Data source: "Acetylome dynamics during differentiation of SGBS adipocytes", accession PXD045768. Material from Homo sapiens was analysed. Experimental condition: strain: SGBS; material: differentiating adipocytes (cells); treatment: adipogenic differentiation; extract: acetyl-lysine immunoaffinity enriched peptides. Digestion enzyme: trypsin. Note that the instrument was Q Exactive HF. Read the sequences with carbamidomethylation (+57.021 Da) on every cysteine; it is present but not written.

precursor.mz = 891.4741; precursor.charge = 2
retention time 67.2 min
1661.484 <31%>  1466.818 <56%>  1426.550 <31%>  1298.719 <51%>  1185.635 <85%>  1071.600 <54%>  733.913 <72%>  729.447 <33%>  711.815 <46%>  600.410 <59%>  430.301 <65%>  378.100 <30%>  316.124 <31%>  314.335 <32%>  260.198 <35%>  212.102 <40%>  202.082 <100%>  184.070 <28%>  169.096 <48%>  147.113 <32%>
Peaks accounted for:
y1	147.113
y2	260.198
y4	430.301
y5	600.410
y6	729.447
y9	1071.600
y10	1185.635
y11	1298.719
y13	1466.818
y13++	733.913
b2	202.082
b3	316.124
b2-H2O	184.070
internal-PA	169.096
internal-NP	212.102
Proposed peptide: NSNPALNDNLEK(+42.01)GLLK 99%
Mods: acetylation on K12
Molecular formula: C76H128N22O27
Matched intensity: 82%
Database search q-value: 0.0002
Neutral mass: 1780.934 Da
Order not fixed by the main ion series: N1-S2, P4-A5, D8-L10, G13-L14